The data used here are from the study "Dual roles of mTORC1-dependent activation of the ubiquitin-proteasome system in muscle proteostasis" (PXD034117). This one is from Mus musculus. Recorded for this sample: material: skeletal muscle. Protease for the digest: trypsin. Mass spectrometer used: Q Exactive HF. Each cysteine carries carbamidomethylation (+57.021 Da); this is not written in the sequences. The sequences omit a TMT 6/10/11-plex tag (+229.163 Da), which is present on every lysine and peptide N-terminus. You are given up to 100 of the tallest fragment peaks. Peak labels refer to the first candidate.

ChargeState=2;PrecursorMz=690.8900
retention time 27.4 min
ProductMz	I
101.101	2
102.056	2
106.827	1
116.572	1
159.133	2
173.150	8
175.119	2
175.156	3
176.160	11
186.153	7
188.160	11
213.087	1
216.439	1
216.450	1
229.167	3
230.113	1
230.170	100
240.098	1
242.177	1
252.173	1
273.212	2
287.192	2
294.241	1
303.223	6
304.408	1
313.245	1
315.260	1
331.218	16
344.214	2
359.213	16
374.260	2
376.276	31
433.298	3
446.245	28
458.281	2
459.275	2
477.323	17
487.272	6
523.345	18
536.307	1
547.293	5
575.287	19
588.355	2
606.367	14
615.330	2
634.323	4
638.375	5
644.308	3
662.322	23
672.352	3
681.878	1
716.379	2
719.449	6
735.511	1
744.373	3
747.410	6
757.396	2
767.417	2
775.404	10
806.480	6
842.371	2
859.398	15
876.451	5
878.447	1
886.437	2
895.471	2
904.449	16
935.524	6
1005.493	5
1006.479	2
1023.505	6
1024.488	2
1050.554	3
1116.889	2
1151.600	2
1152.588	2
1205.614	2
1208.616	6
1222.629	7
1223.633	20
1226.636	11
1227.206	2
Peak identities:
376.276 y1
477.323 y2
606.367 y3
719.449 y4
806.480 y5
935.524 y6
1050.554 y7
331.218 b1
446.245 b2
575.287 b3
662.322 b4
775.404 b5
904.449 b6
1005.493 b7
588.355 y3-H2O
644.308 b4-H2O
757.396 b5-H2O
886.437 b6-H2O
303.223 a1
547.293 a3
634.323 a4
747.410 a5
876.451 a6
681.878 parent-H2O^2
102.056 imm E
230.170 tag ion
Call: TDESIETK
ID confidence: high, 99%
Not ruled out: none
Calculated monoisotopic mass: 1379.7550 Da; Precursor mass error: +7.6 ppm; Backbone bonds with an ion: 7 of 7; Protein's organism: Mus musculus; Precursor neutral mass: 1379.765 Da; Order not shown by the fragments: none
Likely also present: EQQEDFK (2+), giving b2 487.272, y2 523.345, b3 615.330, y3 638.375, b4 744.373, y4 767.417, b5 859.398, y5 895.471